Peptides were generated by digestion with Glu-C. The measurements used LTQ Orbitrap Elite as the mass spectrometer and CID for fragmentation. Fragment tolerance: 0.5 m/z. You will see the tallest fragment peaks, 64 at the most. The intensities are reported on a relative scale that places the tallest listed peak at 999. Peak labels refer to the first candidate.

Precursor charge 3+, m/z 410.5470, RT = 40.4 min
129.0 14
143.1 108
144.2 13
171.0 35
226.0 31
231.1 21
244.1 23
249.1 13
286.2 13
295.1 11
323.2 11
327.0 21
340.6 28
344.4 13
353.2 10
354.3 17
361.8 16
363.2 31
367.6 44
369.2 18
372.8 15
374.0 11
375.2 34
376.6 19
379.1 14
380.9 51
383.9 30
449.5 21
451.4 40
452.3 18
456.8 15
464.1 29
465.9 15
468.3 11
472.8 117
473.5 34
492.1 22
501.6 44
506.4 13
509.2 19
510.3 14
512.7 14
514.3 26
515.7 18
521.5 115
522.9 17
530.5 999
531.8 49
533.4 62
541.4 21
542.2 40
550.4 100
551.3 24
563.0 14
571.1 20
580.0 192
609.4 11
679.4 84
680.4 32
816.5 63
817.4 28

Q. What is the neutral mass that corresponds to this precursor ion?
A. First m/z − 1.00728, then × 3: 1228.619 Da.

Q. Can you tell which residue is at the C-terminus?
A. Residue: glutamate (E).

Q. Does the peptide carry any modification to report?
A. No reportable modification.

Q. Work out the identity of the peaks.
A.
m/z 451.4: y3
m/z 550.4: y4
m/z 679.4: y5
m/z 816.5: y6
m/z 472.8: y7++
m/z 530.5: y8++
m/z 580.0: y9++
m/z 171.0: b2
m/z 521.5: y8-H2O++
m/z 143.1: a2
m/z 817.4: y6 13C

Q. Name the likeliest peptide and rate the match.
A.
  AVDKHEVRFE (99%)

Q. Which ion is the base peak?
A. m/z 530.5 is assigned as y8++, that is, the last 8 residues (DKHEVRFE), charge 2+.

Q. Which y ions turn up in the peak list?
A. y3, y4, y5, y6, y7, y8 and y9.

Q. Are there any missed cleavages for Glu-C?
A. 1 missed: after E6.

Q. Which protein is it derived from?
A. Inosine-5'-monophosphate dehydrogenase (gua1, O14344), residues 492 to 501.